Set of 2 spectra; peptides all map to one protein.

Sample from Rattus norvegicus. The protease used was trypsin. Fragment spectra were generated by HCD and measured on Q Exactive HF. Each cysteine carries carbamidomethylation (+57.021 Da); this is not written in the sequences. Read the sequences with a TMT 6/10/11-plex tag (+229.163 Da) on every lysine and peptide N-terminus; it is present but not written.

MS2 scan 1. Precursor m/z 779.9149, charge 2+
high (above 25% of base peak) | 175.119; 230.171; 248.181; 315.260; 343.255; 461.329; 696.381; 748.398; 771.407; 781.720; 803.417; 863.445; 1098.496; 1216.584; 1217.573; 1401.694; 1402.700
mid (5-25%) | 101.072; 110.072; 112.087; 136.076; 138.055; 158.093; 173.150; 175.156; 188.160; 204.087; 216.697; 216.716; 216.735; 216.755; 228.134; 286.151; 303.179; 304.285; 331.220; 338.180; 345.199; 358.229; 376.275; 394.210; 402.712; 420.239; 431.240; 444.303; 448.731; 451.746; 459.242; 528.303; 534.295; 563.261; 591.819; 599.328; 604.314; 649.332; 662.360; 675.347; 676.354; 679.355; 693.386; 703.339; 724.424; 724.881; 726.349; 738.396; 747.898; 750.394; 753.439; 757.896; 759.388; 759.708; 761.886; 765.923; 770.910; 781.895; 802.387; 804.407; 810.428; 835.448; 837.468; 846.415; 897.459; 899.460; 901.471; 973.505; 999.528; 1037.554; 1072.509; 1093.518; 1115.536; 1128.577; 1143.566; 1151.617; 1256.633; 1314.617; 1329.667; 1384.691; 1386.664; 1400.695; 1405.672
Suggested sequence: ITW[Dioxidation]SNPPAQGAR
P(correct): 0.90
Matched peaks: 101.072 is imm Q | 112.087 is imm R-NH3 | 158.093 is y1-NH3 | 175.119 is y1 | 230.171 is cleaved tag | 286.151 is y3-NH3 | 303.179 is y3 | 315.260 is a1 | 343.255 is b1 | 394.210 is int. PPAQ | 431.240 is y4 | 444.303 is b2 | 599.328 is y6 | 662.360 is b3 | 679.355 is y7-NH3 | 696.381 is y7 | 770.910 is prec-H2O^2 | 771.407 is prec-NH3^2 | 810.428 is y8 | 835.448 is a5 | 846.415 is b5-NH3 | 863.445 is b5 | 897.459 is y9 | 1098.496 is y10-NH3 | 1115.536 is y10 | 1128.577 is b8 | 1216.584 is y11 | 1256.633 is b9 | 1384.691 is b11

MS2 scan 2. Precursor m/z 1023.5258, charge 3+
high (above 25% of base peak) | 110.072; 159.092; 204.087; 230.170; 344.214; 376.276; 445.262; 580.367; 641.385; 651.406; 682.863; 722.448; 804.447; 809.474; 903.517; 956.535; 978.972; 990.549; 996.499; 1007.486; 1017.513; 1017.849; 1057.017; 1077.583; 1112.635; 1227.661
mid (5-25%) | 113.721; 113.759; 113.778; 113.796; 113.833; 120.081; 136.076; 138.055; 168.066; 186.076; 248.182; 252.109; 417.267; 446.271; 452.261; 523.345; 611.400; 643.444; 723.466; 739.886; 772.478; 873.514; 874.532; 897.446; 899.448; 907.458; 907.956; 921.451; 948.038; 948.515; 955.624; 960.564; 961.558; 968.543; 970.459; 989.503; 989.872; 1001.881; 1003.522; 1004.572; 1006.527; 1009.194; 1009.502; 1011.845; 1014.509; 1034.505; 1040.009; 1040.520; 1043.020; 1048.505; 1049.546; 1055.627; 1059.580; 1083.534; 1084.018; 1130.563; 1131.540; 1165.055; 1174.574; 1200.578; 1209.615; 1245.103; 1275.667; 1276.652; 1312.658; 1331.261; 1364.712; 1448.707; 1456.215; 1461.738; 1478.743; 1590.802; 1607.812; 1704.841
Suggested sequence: NTPVYVSSPTWENHN[Deamidated]GVFSAAGFK
P(correct): 0.99
Matched peaks: 110.072 is imm H | 120.081 is imm F | 136.076 is imm Y | 159.092 is imm W | 230.170 is cleaved tag | 252.109 is int. NH | 344.214 is b1 | 376.276 is y1 | 417.267 is a2 | 445.262 is b2 | 523.345 is y2 | 580.367 is y3 | 641.385 is b4 | 651.406 is y4 | 682.863 is y11^2 | 722.448 is y5 | 739.886 is y12^2 | 804.447 is b5 | 809.474 is y6 | 897.446 is y14^2 | 903.517 is b6 | 921.451 is b14^2 | 956.535 is y7 | 970.459 is b15-NH3^2 | 978.972 is b15^2 | 990.549 is b7 | 996.499 is y16^2 | 1007.486 is b16^2 | 1017.513 is prec-H2O^3 | 1017.849 is prec-NH3^3 | 1040.009 is y17^2 | 1048.505 is b17-NH3^2 | 1057.017 is b17^2 | 1059.580 is b8-H2O | 1077.583 is b8 | 1083.534 is y18^2 | 1112.635 is y9 | 1130.563 is b18^2 | 1165.055 is b19-H2O^2 | 1200.578 is b20-H2O^2 | 1227.661 is y10 | 1245.103 is b21^2 | 1312.658 is y22^2 | 1364.712 is y11 | 1590.802 is b12 | 1607.812 is y13 | 1704.841 is b13

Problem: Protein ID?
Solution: Aspartate aminotransferase, cytoplasmic (Got1, P13221).

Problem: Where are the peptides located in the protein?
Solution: NTPVYVSSPTWENHNGVFSAAGFK (131-154), ITWSNPPAQGAR (294-305).

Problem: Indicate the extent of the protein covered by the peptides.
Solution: They cover 9% of the protein, 36 of its 413 residues.